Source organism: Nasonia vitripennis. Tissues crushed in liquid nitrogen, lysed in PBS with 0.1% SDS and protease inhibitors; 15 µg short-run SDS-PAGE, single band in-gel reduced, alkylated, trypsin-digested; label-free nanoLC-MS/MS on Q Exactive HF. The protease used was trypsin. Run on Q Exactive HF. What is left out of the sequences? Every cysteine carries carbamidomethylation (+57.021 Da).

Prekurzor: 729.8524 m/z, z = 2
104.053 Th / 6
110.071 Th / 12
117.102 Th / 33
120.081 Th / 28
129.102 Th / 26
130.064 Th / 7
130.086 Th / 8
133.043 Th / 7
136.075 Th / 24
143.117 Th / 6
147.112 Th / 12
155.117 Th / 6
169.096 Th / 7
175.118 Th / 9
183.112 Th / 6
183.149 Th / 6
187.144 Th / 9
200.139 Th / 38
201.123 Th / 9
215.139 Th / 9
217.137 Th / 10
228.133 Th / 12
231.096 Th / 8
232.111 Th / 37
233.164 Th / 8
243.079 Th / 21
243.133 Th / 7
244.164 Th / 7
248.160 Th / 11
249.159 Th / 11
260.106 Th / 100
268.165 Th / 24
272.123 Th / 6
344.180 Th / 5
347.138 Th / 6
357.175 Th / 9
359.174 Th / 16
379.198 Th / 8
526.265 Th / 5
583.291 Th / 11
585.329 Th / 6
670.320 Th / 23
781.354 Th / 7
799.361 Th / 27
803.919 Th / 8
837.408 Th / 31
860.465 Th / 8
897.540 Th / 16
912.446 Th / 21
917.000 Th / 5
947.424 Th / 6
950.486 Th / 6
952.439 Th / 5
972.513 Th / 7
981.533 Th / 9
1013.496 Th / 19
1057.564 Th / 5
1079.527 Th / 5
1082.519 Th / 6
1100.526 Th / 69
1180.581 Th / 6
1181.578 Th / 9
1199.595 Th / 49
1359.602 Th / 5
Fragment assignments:
147.112: y1 +K
248.160: y2 +T
379.198: y3 +M
526.265: y4 +F
583.291: y5 +G
670.320: y6 +S
799.361: y7 +E
912.446: y8 +I
1013.496: y9 +T
1100.526: y10 +S
1199.595: y11 +V
260.106: b2 +VC
359.174: b3 +V
129.102: y1-H2O
130.086: y1-NH3
781.354: y7-H2O
1082.519: y10-H2O
1181.578: y11-H2O
232.111: a2
187.144: int(TI-CO)
215.139: int(TI)
243.133: int(IE)
344.180: int(TIE)
347.138: int(CVS)
104.053: immonium M
120.081: immonium F
133.043: immonium C(cam)
Top hit: VCVSTIESGFMTK, probability 99%
Modifications: only the fixed ones | Elemental formula: C62H103N15O21S2 | Error: +0.6 ppm | Source protein: Isocitrate dehydrogenase [NADP] (A0A7M7GAJ9) | Residues: 430-442 | Taxon: Nasonia vitripennis